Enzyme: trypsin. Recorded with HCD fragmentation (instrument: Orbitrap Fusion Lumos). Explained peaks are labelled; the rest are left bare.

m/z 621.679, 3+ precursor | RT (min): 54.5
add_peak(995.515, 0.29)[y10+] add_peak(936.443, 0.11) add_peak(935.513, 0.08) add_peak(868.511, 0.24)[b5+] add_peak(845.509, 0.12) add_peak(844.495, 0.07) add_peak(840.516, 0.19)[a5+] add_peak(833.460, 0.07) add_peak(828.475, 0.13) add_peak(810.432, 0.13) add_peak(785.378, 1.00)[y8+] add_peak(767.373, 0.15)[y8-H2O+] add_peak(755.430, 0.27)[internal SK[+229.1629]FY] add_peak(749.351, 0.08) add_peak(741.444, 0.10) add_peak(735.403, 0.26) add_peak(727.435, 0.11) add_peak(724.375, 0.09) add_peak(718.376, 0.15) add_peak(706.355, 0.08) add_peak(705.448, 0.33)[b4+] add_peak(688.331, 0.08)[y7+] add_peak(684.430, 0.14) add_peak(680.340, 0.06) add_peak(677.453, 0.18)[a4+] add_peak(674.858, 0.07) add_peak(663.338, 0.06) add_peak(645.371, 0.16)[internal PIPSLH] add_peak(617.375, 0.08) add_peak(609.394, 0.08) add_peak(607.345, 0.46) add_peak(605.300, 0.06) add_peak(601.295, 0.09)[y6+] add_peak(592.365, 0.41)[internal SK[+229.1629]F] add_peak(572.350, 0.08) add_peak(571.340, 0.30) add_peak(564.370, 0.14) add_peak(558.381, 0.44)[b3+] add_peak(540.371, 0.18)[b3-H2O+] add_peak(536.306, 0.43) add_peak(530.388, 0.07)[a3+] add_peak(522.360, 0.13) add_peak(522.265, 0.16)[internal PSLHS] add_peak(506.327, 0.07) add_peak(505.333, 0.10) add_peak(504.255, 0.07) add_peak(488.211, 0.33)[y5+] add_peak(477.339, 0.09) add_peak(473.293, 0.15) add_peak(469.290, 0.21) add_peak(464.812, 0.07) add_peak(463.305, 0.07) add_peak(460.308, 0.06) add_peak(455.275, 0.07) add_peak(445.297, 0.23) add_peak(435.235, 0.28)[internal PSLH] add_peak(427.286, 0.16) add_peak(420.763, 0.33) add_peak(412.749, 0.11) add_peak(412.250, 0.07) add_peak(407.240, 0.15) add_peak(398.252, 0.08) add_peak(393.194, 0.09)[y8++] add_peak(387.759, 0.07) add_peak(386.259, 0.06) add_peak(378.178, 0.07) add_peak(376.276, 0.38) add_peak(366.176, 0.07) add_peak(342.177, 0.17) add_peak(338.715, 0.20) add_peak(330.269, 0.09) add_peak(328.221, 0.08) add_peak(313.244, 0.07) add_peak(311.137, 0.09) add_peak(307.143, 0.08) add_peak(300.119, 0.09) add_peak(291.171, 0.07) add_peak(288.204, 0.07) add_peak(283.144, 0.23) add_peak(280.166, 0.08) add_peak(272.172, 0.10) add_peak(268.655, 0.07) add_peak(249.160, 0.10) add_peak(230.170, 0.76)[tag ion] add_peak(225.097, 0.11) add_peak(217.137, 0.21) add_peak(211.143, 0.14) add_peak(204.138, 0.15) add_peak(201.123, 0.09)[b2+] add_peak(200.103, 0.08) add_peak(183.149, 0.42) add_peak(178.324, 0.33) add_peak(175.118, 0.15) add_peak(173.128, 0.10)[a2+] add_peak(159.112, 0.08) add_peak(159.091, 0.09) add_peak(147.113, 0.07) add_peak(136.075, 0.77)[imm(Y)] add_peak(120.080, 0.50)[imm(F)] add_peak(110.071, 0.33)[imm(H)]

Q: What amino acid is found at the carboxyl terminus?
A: It is serine (S).

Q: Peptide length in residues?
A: Its length is 15 residues.

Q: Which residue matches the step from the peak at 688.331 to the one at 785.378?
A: Gap 97.047: proline (P), residue mass 97.053.

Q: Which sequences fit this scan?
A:
- ISK[+229.1629]FYPIPSLHSTGS (99%)

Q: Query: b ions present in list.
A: b2, b3, b4 and b5.

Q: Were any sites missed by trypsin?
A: Missed after K3; count 1.